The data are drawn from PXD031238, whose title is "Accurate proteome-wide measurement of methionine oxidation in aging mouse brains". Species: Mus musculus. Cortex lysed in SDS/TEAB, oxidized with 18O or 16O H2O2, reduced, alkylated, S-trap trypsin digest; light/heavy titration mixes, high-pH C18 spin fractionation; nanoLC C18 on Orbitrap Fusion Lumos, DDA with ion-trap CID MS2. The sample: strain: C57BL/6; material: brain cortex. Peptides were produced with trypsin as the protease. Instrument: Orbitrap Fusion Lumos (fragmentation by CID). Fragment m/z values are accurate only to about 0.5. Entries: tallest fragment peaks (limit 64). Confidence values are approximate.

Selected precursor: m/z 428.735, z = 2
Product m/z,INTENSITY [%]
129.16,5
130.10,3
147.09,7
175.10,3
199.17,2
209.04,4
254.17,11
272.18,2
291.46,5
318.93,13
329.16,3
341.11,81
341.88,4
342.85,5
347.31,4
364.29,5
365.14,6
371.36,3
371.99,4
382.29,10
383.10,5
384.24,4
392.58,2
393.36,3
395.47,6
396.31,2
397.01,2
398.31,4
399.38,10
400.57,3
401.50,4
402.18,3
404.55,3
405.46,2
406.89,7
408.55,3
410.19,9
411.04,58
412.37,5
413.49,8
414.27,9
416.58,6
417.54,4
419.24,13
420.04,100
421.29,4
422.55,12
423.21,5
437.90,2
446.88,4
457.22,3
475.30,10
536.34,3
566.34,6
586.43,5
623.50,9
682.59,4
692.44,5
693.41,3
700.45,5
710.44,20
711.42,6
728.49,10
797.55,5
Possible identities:
  RPQPSGSK - secure
Mods: none; Formula: C35H61N13O12; Monoisotopic mass: 855.4563 Da; Matched intensity: 34%; Bonds covered: 6 of 7; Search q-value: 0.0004; Taxon: Mus musculus; Precursor neutral mass: 855.455 Da
Annotated peaks: [(147.09, "y1"), (254.17, "b2"), (364.29, "b3-H2O"), (382.29, "b3"), (420.04, "precursor-H2O 2+"), (475.30, "y5"), (566.34, "b5"), (623.50, "b6"), (692.44, "b7-H2O"), (700.45, "y7"), (710.44, "b7"), (711.42, "b7 iso1")]